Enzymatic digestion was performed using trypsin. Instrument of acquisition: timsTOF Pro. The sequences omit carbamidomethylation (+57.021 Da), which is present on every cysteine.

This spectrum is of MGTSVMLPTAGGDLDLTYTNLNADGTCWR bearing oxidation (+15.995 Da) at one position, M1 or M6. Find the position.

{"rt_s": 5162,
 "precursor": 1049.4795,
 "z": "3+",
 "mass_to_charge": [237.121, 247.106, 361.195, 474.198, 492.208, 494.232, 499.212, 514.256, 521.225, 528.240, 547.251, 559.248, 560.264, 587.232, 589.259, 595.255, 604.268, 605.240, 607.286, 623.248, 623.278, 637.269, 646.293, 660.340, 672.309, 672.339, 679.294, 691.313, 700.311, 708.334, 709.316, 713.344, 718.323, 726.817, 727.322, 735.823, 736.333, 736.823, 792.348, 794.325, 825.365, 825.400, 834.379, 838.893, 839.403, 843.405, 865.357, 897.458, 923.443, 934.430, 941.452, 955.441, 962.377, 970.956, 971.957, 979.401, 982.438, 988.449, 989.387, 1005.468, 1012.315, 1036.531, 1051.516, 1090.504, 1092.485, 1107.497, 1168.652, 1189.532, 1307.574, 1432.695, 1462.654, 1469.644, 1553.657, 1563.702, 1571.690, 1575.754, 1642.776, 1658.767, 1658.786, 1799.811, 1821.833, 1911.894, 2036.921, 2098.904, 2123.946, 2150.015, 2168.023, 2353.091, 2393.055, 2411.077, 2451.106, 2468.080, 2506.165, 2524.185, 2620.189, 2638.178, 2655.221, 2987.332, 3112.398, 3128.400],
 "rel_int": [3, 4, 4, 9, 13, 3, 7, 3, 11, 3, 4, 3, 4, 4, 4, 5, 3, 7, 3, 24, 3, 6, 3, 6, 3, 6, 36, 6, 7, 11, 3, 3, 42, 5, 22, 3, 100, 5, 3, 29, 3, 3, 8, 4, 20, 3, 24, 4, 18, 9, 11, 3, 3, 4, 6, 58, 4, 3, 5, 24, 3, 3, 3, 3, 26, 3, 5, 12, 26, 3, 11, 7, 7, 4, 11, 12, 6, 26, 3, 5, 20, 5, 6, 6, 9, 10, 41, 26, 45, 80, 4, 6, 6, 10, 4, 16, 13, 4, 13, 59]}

With the modification on M1 there is a fit to b5 at 492.208 and y24 at 2655.221; with it on M6 there is not. The modification is assigned to M1: M(ox)GTSVMLPTAGGDLDLTYTNLNADGTCWR.

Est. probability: 0.99
Assignments: y2 at 361.195 | b5-H2O at 474.198 | b5 at 492.208 | internal-PTAGGD at 499.212 | y3 at 521.225 | b6-CH4SO at 559.248 | y10-NH3^2 at 595.255 | y4-H2O at 604.268 | b6-H2O at 605.240 | b6 at 623.248 | b7-CH4SO at 672.339 | y5 at 679.294 | a7 at 708.334 | b7-H2O at 718.323 | y12-H2O^2 at 726.817 | y12^2 at 735.823 | b7 at 736.333 | y6 at 794.325 | y14-NH3^2 at 834.379 | y7 at 865.357 | b9 at 934.430 | y8-NH3 at 962.377 | y8 at 979.401 | b10 at 1005.468 | y9 at 1092.485 | y11 at 1307.574 | b15 at 1462.654 | y13-H2O at 1553.657 | y13 at 1571.690 | b16 at 1575.754 | b17-H2O at 1658.767 | y15 at 1799.811 | b18-H2O at 1821.833 | b20-H2O at 2036.921 | y19-H2O at 2123.946 | b21-H2O at 2150.015 | b21 at 2168.023 | b23 at 2353.091 | y22-H2O at 2393.055 | y22 at 2411.077 | b24-NH3 at 2451.106 | y23-H2O at 2506.165 | y23 at 2524.185 | y24-NH3 at 2638.178 | y24 at 2655.221